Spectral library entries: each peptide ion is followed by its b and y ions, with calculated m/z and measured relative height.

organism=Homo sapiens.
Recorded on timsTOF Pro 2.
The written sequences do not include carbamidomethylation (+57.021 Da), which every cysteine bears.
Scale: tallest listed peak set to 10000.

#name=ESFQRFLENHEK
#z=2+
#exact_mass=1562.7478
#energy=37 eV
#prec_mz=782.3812
m/z | Relative | assignment
--- | --- | ---
364.150 | 7070 | b3
413.214 | 4041 | y3
527.257 | 6162 | y4
648.310 | 7173 | b5
656.300 | 7881 | y5
769.384 | 10000 | y6
908.462 | 6060 | b7
1037.505 | 9897 | b8
1151.548 | 10000 | b9
1417.650 | 4546 | b11
//

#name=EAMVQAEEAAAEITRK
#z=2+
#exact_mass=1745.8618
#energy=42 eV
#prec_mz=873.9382
m/z | Relative | assignment
--- | --- | ---
303.214 | 4714 | y2
332.127 | 9214 | b3
404.262 | 8286 | y3
431.196 | 5571 | b4
517.346 | 10000 | y4
559.254 | 6001 | b5
630.292 | 7070 | b6
646.388 | 6855 | y5
717.425 | 7788 | y6
759.334 | 9570 | b7
788.462 | 6499 | y7
859.500 | 7998 | y8
888.377 | 4856 | b8
959.414 | 2214 | b9
988.542 | 7715 | y9
1030.451 | 4500 | b10
1101.488 | 5713 | b11
1117.585 | 4214 | y10
1188.622 | 7285 | y11
1230.531 | 5356 | b12
1316.680 | 4785 | y12
1546.789 | 4785 | y14
//

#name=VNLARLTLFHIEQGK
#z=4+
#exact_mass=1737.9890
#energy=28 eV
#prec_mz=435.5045
m/z | Relative | assignment
--- | --- | ---
332.193 | 6826 | y3
356.193 | 10000 | y6++
461.235 | 7998 | y4
574.320 | 7588 | y5
706.904 | 9175 | y12++
711.378 | 5034 | y6
858.447 | 7173 | y7
881.557 | 7241 | b8
//

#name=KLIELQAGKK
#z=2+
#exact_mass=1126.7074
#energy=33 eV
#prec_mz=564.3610
m/z | Relative | assignment
--- | --- | ---
275.208 | 2734 | y2
332.229 | 4534 | y3
355.270 | 4290 | b3
403.266 | 2491 | y4
484.313 | 450 | b4
531.325 | 2491 | y5
597.397 | 3357 | b5
644.409 | 3459 | y6
725.456 | 3806 | b6
773.452 | 2595 | y7
853.514 | 2354 | b8
886.536 | 10000 | y8
981.609 | 3806 | b9
999.620 | 2249 | y9
//

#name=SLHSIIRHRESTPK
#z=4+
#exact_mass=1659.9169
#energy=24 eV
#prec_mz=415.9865
m/z | Relative | assignment
--- | --- | ---
244.166 | 8423 | y2
338.182 | 5264 | b3
359.198 | 8945 | y6++
472.775 | 10000 | b8++
561.288 | 3835 | y5
562.320 | 1730 | y9++
618.862 | 8569 | y10++
662.378 | 9321 | y11++
730.908 | 9175 | y12++
//

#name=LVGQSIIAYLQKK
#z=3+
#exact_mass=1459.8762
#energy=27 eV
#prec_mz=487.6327
m/z | Relative | assignment
--- | --- | ---
340.211 | 6348 | y5++
403.266 | 5151 | y3
488.813 | 6226 | y8++
516.350 | 10000 | y4
532.329 | 5088 | y9++
596.358 | 7007 | y10++
624.869 | 8564 | y11++
674.403 | 7964 | y12++
679.414 | 2216 | y5
711.440 | 3772 | b7
750.451 | 4431 | y6
863.535 | 8325 | y7
976.619 | 4492 | y8
1063.651 | 5986 | y9
//

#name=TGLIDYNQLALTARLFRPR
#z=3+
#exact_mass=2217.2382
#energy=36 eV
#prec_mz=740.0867
m/z | Relative | assignment
--- | --- | ---
272.160 | 3298 | b3
272.172 | 4468 | y2
385.245 | 2156 | b4
500.271 | 1169 | b5
508.809 | 3142 | y8++
565.351 | 3118 | y9++
600.870 | 3403 | y10++
657.412 | 3169 | y11++
663.335 | 2625 | b6
721.441 | 3455 | y12++
778.463 | 1870 | y13++
844.526 | 286 | y6
859.994 | 2494 | y14++
895.994 | 1896 | b16++
905.436 | 1688 | b8
917.508 | 10000 | y15++
974.044 | 2986 | b17++
974.050 | 701 | y16++
1022.571 | 1039 | b18++
1030.592 | 2208 | y17++
1059.103 | 2208 | y18++
1202.642 | 935 | b11
//

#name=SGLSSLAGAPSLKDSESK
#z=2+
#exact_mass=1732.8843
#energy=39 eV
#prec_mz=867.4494
m/z | Relative | assignment
--- | --- | ---
432.209 | 2460 | b5
565.246 | 4048 | y5
616.330 | 10000 | b7
673.352 | 3491 | b8
693.341 | 6587 | y6
744.389 | 1984 | b9
841.441 | 4683 | b10
990.510 | 5952 | y9
1041.557 | 2937 | b12
1061.547 | 3333 | y10
1118.569 | 5479 | y11
1189.606 | 6587 | y12
1500.754 | 3889 | b16
//

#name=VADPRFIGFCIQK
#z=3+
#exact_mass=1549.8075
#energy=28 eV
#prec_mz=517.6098
m/z | Relative | assignment
--- | --- | ---
383.193 | 5024 | b4
388.255 | 4932 | y3
548.286 | 4480 | y4
633.345 | 10000 | y10++
686.362 | 3167 | b6
690.858 | 8823 | y11++
695.354 | 4209 | y5
726.377 | 6021 | y12++
752.376 | 407 | y6
856.468 | 2126 | b8
1003.536 | 1720 | b9
1276.651 | 2262 | b11
//

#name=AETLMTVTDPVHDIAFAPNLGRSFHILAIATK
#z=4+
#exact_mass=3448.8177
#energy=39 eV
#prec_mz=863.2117
m/z | Relative | assignment
--- | --- | ---
302.135 | 3750 | b3
415.219 | 10000 | b4
503.319 | 1895 | y5
546.259 | 947 | b5
647.307 | 1212 | b6
648.319 | 1099 | b12++
705.832 | 1704 | b13++
729.487 | 1837 | y7
746.375 | 1231 | b7
762.374 | 1970 | b14++
819.478 | 1345 | y15++
847.423 | 1270 | b8
906.945 | 606 | b17++
928.531 | 1099 | y17++
962.450 | 1136 | b9
1012.493 | 189 | b19++
1020.591 | 2273 | y19++
1078.105 | 1951 | y20++
1244.695 | 1932 | y23++
1410.657 | 814 | b13
//

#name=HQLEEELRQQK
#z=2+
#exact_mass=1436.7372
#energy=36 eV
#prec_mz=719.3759
m/z | Relative | assignment
--- | --- | ---
508.251 | 10000 | b4
637.294 | 6763 | b5
930.500 | 6953 | y7
1059.543 | 7808 | y8
1172.627 | 8096 | y9
//